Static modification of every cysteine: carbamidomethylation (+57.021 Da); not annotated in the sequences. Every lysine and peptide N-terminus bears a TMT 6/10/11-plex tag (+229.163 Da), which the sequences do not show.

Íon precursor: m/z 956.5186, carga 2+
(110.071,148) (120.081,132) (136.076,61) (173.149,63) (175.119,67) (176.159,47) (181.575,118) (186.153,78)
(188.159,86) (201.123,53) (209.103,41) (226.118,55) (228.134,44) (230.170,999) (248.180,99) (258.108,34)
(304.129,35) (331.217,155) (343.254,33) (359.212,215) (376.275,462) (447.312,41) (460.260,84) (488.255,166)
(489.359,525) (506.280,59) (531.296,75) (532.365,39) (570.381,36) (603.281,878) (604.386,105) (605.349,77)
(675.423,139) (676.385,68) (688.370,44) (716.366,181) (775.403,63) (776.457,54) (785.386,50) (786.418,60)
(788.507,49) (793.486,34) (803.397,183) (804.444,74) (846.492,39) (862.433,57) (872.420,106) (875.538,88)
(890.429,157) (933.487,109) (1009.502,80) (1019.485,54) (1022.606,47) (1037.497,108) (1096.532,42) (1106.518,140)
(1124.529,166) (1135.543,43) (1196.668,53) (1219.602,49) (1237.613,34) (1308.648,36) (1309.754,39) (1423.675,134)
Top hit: EEDLSSFSIADLK
Certainty: 99%
Chemical formula: C79[13C]8H140N16[15N]2O29 | Matched intensity: 76%
Annotation: 120.081 -> imm. F; 201.123 -> int LS; 230.170 -> tag ion; 331.217 -> a1; 359.212 -> b1; 376.275 -> y1; 460.260 -> a2; 488.255 -> b2; 489.359 -> y2; 603.281 -> b3; 604.386 -> y3; 675.423 -> y4; 688.370 -> a4; 716.366 -> b4; 775.403 -> a5; 785.386 -> b5-H2O; 788.507 -> y5; 803.397 -> b5; 862.433 -> a6; 872.420 -> b6-H2O; 875.538 -> y6; 890.429 -> b6; 1009.502 -> a7; 1019.485 -> b7-H2O; 1022.606 -> y7; 1037.497 -> b7; 1096.532 -> a8; 1106.518 -> b8-H2O; 1124.529 -> b8; 1196.668 -> y9; 1219.602 -> b9-H2O; 1237.613 -> b9; 1308.648 -> b10; 1309.754 -> y10; 1423.675 -> b11

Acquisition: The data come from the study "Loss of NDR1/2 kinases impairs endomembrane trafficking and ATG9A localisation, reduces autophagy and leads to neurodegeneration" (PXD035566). Derived from Mus musculus. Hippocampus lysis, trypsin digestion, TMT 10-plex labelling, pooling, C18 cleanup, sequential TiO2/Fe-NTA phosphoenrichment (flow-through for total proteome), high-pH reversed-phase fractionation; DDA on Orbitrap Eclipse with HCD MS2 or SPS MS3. The sample: strain: C57BL/6J background; material: hippocampus; time: postnatal day 20; extract: total proteome (phospho-enrichment flow-through), high-pH reversed-phase fraction; tmt mix: 5 control and 5 Ndr1/2 double knockout hippocampi; fraction: high-pH fraction 4. Protease used: trypsin. Which instrument and fragmentation? Orbitrap Eclipse and HCD.